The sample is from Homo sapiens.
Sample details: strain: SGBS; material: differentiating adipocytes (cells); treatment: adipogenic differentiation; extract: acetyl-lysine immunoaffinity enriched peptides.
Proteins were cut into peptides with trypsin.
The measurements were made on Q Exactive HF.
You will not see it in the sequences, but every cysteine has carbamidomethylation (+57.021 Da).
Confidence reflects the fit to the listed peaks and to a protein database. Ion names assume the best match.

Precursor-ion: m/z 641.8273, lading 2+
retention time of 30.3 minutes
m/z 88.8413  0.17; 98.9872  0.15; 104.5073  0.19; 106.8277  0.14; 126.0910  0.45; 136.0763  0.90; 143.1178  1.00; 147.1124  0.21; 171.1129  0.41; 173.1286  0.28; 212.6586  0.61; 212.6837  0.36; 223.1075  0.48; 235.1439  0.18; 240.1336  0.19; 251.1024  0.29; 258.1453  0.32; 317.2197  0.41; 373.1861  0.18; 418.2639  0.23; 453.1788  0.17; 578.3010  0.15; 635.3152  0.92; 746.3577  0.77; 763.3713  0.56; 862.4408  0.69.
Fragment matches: 147.1124 y1 +K; 317.2197 y2 +K(ac); 418.2639 y3 +T; 578.3010 y4 +C; 635.3152 y5 +G; 763.3713 y6 +Q; 862.4408 y7 +V; 171.1129 b2 +GL; 258.1453 b3 +S; 746.3577 y6-NH3; 373.1861 y6-H2O(2+); 240.1336 b3-H2O; 143.1178 a2; 223.1075 int. SY-CO; 251.1024 int. SY; 126.0910 imm. K(ac)-NH3; 136.0763 imm. Y
Candidates:
* GLSYVQGCTK(ac)K, 98%
Precursor error: +1.0 ppm; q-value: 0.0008; Species: Homo sapiens